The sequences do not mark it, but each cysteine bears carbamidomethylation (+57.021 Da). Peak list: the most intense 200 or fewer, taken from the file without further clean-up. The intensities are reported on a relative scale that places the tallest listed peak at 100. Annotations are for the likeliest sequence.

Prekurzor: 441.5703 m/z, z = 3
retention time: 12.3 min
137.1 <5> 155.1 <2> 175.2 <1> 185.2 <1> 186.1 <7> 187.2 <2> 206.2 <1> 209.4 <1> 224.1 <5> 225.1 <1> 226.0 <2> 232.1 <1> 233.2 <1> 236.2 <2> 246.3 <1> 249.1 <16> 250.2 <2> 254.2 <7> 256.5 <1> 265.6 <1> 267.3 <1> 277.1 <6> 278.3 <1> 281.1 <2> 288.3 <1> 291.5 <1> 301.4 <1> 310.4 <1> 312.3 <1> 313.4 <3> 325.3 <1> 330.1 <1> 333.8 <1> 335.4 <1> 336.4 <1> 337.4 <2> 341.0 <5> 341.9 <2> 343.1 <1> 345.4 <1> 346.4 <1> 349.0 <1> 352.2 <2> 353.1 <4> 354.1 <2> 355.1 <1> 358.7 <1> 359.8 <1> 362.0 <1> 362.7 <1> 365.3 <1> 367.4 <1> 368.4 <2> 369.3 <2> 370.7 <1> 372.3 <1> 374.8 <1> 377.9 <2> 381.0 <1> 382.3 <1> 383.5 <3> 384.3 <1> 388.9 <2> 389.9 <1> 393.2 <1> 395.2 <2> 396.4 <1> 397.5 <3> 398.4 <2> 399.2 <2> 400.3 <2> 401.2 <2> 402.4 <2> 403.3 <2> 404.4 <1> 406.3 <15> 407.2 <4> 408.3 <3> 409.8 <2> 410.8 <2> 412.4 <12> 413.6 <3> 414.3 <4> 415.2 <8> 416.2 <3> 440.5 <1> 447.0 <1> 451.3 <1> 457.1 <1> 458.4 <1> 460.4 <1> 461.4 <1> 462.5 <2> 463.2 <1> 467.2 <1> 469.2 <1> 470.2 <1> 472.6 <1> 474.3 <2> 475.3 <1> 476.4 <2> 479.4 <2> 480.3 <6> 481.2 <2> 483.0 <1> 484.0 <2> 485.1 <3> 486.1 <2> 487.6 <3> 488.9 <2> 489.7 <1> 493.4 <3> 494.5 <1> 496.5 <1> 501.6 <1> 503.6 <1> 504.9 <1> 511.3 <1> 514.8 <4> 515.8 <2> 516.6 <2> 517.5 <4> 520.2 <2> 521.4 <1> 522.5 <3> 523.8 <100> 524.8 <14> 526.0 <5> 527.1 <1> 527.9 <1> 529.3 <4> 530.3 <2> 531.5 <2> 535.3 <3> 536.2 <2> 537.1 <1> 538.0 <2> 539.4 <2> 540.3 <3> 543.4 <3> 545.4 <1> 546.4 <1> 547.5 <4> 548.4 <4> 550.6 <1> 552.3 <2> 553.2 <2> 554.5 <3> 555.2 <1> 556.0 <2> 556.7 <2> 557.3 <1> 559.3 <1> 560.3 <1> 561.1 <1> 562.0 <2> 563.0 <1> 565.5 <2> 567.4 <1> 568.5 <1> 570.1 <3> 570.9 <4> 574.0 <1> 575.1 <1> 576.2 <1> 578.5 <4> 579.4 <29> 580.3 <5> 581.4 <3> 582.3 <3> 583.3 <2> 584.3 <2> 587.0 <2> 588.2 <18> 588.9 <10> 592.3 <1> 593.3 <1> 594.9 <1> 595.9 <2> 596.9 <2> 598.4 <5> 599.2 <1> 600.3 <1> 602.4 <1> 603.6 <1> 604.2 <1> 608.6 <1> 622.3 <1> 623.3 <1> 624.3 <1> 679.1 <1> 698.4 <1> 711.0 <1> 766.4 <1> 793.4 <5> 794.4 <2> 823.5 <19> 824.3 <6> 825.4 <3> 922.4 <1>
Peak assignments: 249.1 -> a2; 254.2 -> y2; 277.1 -> b2; 412.4 -> y7++; 480.3 -> y8++; 523.8 -> y9++; 535.3 -> b9++; 579.4 -> y10-H2O++ or b5-H2O; 588.2 -> y10++; 598.4 -> y5; 599.2 -> y5 iso1; 823.5 -> y7; 824.3 -> y7 iso1
Interpretation: FESK(+8)PQSQEVK(+8)
Match probability: 99%
PTMs: a heavy SILAC label on K4 and a heavy SILAC label on K11
Monoisotopic mass: 1321.6849 Da
Share of listed intensity explained: 38%
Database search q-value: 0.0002
Protein match: Myosin light chain kinase, smooth muscle (MYLK, Q15746)
Position in protein: 416-426
Protein's organism: Homo sapiens
Neutral mass: 1321.689 Da

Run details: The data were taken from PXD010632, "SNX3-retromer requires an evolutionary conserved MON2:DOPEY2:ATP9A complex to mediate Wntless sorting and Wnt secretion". Biological source: Homo sapiens. Sample details: strain: RPE-1; material: cell lysate; extract: GFP nanotrap immunoprecipitation; silac channels: GFP (light), GFP-SNX3 (medium), GFP-SNX12 (heavy). Proteins were cut into peptides with trypsin. Instrument: LTQ Orbitrap Velos, CID. Fragment masses are of low resolution, good to about 0.5 m/z.